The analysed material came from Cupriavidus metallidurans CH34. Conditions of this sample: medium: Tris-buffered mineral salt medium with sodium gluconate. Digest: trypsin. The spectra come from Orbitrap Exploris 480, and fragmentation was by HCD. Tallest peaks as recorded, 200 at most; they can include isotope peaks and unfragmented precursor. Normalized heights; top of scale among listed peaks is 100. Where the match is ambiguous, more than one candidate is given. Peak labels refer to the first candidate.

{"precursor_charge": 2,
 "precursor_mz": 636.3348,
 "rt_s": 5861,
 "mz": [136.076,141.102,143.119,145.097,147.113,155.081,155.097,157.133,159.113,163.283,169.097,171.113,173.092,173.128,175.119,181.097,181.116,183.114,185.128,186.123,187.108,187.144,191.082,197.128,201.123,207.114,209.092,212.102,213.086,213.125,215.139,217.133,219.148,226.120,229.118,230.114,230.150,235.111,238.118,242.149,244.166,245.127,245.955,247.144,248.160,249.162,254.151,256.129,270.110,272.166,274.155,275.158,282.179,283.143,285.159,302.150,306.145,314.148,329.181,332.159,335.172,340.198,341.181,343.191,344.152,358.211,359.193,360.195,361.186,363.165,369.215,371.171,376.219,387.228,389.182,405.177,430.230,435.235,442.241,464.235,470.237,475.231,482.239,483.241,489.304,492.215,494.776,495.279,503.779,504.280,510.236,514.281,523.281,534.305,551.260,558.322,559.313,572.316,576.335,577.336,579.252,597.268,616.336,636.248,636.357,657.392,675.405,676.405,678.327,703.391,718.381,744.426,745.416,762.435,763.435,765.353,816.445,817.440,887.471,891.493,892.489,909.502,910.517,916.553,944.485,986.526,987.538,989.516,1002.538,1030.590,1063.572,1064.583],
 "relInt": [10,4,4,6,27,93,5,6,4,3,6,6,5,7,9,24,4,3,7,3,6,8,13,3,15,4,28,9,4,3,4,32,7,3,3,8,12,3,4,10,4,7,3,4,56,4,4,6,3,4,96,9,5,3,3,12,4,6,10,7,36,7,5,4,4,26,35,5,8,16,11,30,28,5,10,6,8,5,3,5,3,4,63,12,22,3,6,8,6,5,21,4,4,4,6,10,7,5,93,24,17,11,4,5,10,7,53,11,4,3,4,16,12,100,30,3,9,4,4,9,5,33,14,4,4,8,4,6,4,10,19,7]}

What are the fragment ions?
  147.113 y(1)
  155.081 int PG
  159.113 int SV-CO
  169.097 int SV-H2O
  173.128 int SL-CO
  181.097 a(2)
  183.114 int SL-H2O
  187.108 int SV
  191.082 b(2)-H2O
  201.123 int SL
  209.092 b(2)
  212.102 int QT-H2O
  217.133 int PF-CO
  230.114 int QT
  230.150 y(2)-H2O
  238.118 a(3)
  242.149 int LQ
  245.127 int PF
  248.160 y(2)
  249.162 y(2) isotope
  302.150 int GPF
  314.148 int PFS-H2O
  329.181 int SLQ
  332.159 int PFS
  335.172 a(4)
  358.211 y(3)-H2O
  359.193 y(3)-NH3
  360.195 y(3)-NH3 isotope
  363.165 b(4)
  376.219 y(3)
  389.182 int GPFS
  430.230 int SLQT
  482.239 a(5)
  483.241 a(5) isotope
  489.304 y(4)
  494.776 y(9)-H2O++
  495.279 y(9)-H2O++ isotope
  503.779 y(9)++
  504.280 y(9)++ isotope
  510.236 b(5)
  558.322 y(5)-H2O
  559.313 y(5)-NH3
  576.335 y(5)
  577.336 y(5) isotope
  579.252 b(6)-H2O
  597.268 b(6)
  657.392 y(6)-H2O
  675.405 y(6)
  676.405 y(6) isotope
  678.327 b(7)-H2O
  744.426 y(7)-H2O
  745.416 y(7)-NH3
  762.435 y(7)
  763.435 y(7) isotope
  765.353 b(8)-H2O
  891.493 y(8)-H2O
  892.489 y(8)-H2O isotope
  909.502 y(8)
  1063.572 y(10)
  1064.583 y(10) isotope

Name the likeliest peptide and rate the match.
[Gln->pyro-Glu]-QPGPFSVSLQTK (confidence 99%)

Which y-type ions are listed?
y1, y2, y3, y4, y5, y6, y7, y8, y9 and y10.

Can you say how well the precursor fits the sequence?
Error in ppm: -0.6 (calculated m/z 636.3352).

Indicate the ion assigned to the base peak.
Ion y(7) is the peak at m/z 762.435: the last 7 residues (SVSLQTK), charge 1+.